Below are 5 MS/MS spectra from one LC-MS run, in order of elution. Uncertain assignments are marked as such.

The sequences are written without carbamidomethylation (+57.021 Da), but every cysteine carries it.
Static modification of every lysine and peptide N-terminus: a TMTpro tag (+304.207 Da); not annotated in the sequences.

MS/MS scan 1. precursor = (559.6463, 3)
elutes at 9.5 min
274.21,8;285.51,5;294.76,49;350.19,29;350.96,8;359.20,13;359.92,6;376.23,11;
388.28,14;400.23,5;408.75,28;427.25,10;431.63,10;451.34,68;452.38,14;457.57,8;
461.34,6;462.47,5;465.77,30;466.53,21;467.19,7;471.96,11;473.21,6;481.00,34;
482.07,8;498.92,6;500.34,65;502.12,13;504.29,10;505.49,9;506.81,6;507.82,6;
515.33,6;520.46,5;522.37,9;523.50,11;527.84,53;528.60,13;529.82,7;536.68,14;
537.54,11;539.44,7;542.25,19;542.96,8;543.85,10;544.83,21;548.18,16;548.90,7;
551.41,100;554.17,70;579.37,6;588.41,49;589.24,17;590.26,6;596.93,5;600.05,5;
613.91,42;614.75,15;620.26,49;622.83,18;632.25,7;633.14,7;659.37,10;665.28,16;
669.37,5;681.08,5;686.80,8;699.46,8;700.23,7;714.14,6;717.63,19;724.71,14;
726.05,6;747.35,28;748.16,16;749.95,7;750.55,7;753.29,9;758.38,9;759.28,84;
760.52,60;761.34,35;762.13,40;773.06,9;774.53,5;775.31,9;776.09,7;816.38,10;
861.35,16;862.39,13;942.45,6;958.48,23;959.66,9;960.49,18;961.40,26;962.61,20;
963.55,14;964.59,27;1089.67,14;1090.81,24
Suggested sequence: AQQN[Deamidated]NVEHK, leaning or AQQ[Deamidated]NNVEHK, doubtful
Protein's organism: Mus musculus
Peak labels (best match): 451.34: y1 +K, 588.41: y2 +H, 294.76: y2^2+, 717.63: y3 +E, 816.38: y4 +V, 408.75: y4^2+, 465.77: y5^2+ +N, 523.50: y6^2+ +N[Deamidated], 376.23: b1 +A, 504.29: b2 +Q, 632.25: b3 +Q, 747.35: b4 +N[Deamidated], 861.35: b5 +N, 431.63: b5^2+, 960.49: b6 +V, 481.00: b6^2+, 1089.67: b7 +E, 613.91: b8^2+ +H, 699.46: y3-H2O, 471.96: b6-H2O^2+, 452.38: y1 M+1, 589.24: y2 M+1, 748.16: b4 M+1

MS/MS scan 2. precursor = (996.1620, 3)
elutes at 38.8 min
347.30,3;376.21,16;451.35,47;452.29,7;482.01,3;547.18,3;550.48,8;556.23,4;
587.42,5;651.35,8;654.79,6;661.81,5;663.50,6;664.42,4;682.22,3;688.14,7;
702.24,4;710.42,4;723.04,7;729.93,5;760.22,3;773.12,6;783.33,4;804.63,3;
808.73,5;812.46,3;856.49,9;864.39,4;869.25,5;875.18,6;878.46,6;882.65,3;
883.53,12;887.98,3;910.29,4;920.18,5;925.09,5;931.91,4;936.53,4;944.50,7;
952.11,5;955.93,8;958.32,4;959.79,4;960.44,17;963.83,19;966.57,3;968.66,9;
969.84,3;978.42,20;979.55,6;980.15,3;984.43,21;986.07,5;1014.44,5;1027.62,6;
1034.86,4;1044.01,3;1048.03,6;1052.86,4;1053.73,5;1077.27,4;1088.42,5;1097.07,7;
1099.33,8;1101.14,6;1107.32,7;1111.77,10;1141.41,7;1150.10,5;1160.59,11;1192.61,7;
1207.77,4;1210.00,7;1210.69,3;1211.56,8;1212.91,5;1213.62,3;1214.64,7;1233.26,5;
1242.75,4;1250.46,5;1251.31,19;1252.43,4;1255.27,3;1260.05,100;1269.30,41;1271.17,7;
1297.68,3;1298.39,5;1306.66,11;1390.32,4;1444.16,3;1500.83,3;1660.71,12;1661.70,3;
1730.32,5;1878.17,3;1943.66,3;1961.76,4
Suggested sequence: APNTPAS[Formyl]GANGDGSMSQTQSGSTVK, leaning or APNTPASGANGDGS[Formyl]MSQTQSGSTVK, doubtful
Peak labels (best match): 451.35: y1 +K, 651.35: y3 +TV, 882.65: y6 +SGS, 1111.77: y8 +TQ, 773.12: y12^2+, 944.50: y16^2+, 1150.10: y21^2+, 376.21: b1 +A, 587.42: b3 +PN, 856.49: b6 +TPA, 1213.62: b10, 1660.71: b15, 1260.05: b24-H2O^2+, 452.29: y1 M+1, 1661.70: b15 M+1

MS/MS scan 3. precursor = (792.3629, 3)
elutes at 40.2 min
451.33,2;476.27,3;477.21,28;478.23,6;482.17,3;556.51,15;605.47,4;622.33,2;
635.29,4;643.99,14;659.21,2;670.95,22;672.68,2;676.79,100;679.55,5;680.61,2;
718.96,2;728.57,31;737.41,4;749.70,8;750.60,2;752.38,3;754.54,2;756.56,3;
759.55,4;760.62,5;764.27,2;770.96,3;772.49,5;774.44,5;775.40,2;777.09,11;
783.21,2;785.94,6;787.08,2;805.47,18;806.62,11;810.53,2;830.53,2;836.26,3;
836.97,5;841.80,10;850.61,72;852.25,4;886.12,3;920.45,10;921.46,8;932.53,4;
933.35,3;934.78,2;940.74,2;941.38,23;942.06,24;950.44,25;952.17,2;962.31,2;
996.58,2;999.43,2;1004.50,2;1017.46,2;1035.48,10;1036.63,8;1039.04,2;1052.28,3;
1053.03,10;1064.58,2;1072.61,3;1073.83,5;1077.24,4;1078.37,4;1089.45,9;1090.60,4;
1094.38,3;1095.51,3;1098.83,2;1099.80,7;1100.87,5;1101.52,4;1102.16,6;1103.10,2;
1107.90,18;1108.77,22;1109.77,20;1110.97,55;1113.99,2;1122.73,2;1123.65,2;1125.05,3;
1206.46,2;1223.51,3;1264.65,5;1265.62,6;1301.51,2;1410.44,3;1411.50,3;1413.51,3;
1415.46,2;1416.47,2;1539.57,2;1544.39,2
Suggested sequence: GDQPGASGDNDDDEPPPLPR, carrying a sodium ion in place of a proton (+21.982 Da) at an undetermined site, fairly confident
Protein's organism: Mus musculus
Peak labels: 805.47: y7, 920.45: y8 +D, 1035.48: y9 +D, 643.99: y11^2+ +ND[Cation:Na], 477.21: b2 +GD, 1089.45: b9, 670.95: b11^2+ +ND[Cation:Na], 728.57: b12^2+ +D, 850.61: b14^2+ +DE, 841.80: b14-H2O^2+ or b14-NH3^2+, 941.38: y18-NH3^2+ or y18-H2O^2+, 478.23: b2 M+1, 806.62: y7 M+1, 1036.63: y9 M+1, 1090.60: b9 M+1

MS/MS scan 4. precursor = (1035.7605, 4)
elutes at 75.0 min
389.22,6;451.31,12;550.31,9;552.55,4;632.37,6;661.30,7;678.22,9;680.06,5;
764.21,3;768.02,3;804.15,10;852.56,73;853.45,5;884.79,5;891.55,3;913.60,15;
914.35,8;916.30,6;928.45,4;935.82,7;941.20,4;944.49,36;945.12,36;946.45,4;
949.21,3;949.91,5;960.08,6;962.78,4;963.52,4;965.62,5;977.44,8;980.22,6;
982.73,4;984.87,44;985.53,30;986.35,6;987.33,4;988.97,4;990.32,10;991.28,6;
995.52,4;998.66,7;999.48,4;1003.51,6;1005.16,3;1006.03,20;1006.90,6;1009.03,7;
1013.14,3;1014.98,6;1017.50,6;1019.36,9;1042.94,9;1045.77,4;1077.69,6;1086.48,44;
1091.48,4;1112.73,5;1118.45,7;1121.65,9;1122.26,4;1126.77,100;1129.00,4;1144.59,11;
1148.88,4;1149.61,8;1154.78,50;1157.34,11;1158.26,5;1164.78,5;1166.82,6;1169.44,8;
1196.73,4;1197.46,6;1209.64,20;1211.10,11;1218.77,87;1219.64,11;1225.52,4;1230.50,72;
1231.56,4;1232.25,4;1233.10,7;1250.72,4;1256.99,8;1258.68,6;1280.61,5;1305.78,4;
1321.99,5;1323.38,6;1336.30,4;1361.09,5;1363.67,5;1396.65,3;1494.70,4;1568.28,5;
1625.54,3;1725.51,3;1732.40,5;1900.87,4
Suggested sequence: EEAQAGEQ[Deamidated]DLNHEAAADPAPSPPNDFQNNVQVK, tentative or EEAQAGEQDLN[Deamidated]HEAAADPAPSPPNDFQNNVQVK, doubtful or EEAQ[Deamidated]AGEQDLNHEAAADPAPSPPNDFQNNVQVK, doubtful or EEAQAGEQDLNHEAAADPAPSPPNDFQNNVQVK isolated at M+1, doubtful
Protein's organism: Mus musculus
Peak labels (best match): 451.31: y1 +K, 550.31: y2 +V, 678.22: y3 +Q, 891.55: y5 +NV, 1280.61: y8 +FQN, 804.15: y11^2+ +PND, 852.56: y12^2+ +P, 944.49: y14^2+ +PS, 1086.48: y17^2+ +DPA, 1121.65: y18^2+ +A, 1157.34: y19^2+ +A, 1019.36: b7, 985.53: b16^2+, 1042.94: b17^2+ +D, 1091.48: b18^2+ +P, 1218.77: b21^2+ +APS, 1568.28: b27^2+, 1126.77: b19^2+ or y29^3+

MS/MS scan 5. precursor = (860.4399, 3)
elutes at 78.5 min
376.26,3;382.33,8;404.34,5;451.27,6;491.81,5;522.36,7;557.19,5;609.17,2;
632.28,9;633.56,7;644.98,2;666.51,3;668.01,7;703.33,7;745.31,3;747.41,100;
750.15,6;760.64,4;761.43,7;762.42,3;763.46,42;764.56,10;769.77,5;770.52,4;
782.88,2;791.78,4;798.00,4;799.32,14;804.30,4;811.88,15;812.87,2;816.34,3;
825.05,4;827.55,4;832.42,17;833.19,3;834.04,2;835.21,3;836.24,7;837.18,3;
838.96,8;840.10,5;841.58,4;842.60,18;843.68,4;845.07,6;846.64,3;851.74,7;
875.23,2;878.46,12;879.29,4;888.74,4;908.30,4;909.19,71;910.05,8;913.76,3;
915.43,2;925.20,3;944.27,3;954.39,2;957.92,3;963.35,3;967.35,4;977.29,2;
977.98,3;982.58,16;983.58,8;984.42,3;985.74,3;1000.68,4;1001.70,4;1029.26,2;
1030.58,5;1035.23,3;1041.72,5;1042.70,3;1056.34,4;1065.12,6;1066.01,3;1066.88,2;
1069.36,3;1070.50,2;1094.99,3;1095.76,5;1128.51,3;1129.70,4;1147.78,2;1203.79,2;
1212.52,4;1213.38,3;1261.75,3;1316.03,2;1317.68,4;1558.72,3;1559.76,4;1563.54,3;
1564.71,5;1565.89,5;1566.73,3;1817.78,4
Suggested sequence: HDPSLQPWS[Formyl]ASYDPGSAK, leaning or HDPSLQPWSAS[Formyl]YDPGSAK, doubtful
Protein's organism: Mus musculus
Peak labels (best match): 451.27: y1 +K, 522.36: y2 +A, 666.51: y4 +GS, 763.46: y5 +P, 878.46: y6 +D, 1128.51: y8 +SY, 799.32: y12^2+, 982.58: b6, 909.19: b13^2+, 1065.12: b17^2+, 842.60: b12-H2O^2+, 764.56: y5 M+1, 879.29: y6 M+1, 983.58: b6 M+1

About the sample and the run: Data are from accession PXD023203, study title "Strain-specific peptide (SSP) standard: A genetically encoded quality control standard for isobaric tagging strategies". The analysed material came from Mus musculus. The sample: material: liver; mixed channels: liver from 8 mouse strains (129S1/SvImJ, A/J, C57BL/6J, CAST/EiJ, NOD/ShiLtJ, NZO/HlLtJ, PWK/PhJ, WSB/EiJ). Protein cleavage by trypsin. The instrument in this experiment was Orbitrap Eclipse; ions were fragmented by CID. Expect fragment mass errors of up to 0.5 m/z.